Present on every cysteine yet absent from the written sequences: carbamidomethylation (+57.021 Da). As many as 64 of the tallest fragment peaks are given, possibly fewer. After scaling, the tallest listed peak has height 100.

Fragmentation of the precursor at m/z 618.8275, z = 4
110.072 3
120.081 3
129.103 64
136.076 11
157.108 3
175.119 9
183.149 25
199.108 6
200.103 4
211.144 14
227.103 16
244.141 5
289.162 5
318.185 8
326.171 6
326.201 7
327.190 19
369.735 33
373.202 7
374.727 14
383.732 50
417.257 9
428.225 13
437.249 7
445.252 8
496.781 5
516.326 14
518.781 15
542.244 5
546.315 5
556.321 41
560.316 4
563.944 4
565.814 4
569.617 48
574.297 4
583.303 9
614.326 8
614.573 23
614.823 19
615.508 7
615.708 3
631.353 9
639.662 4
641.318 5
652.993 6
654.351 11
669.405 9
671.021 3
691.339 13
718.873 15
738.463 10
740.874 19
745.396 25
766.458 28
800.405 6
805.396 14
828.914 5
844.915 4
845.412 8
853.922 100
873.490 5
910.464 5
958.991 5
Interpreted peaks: 136.076 -> immonium Y, 157.108 -> y1-H2O, 175.119 -> y1, 183.149 -> internal-PL-CO, 199.108 -> internal-PE-CO, 211.144 -> internal-PL, 227.103 -> internal-PE, 244.141 -> b2, 289.162 -> y2, 318.185 -> b6-H2O++, 326.171 -> internal-PEV, 327.190 -> b6++, 373.202 -> y6++, 374.727 -> b7-H2O++, 383.732 -> b7++, 417.257 -> y3, 428.225 -> b4, 437.249 -> y7++, 496.781 -> b9++, 516.326 -> y4, 518.781 -> y8++, 542.244 -> internal-PEVTD, 546.315 -> b10++, 556.321 -> b5, 569.617 -> y14+++, 574.297 -> y9-H2O++, 583.303 -> y9++, 614.326 -> p-H2O++++, 614.573 -> p-NH3++++, 614.823 -> p-NH3++++ isotope, 631.353 -> y5, 639.662 -> y16+++, 652.993 -> b17+++, 654.351 -> b12++, 691.339 -> y11++, 718.873 -> b13++, 738.463 -> a7, 740.874 -> y12++, 745.396 -> y6, 766.458 -> b7, 800.405 -> b14++, 805.396 -> y13++, 844.915 -> y14-H2O++, 845.412 -> y14-NH3++, 853.922 -> y14++, 873.490 -> y7, 910.464 -> y15++, 958.991 -> y16++
Rank 1: RSPSKPLPEVTDEYKNDVKNR
Conf.: very strong
PTMs: none; Elemental formula: C106H174N32O36; Theoretical neutral mass: 2471.2769 Da; Mass error: +1.6 ppm; Bond coverage: 17 of 20; Source protein: Lupus La protein (SSB, P05455); Position in protein: 91-111; Taxon: Homo sapiens; Neutral mass: 2471.281 Da; Residues the ladder does not order: R1-S2, P3-S4, T11-D12

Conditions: Sample species: Homo sapiens. The sample: strain: K562; material: cytoplasmic fraction; extract: total protein; method: nanoLC-MS/MS Q Exactive Plus, data-dependent; fraction: unfractionated. Digestion was done with trypsin. Method used for fragmentation: HCD.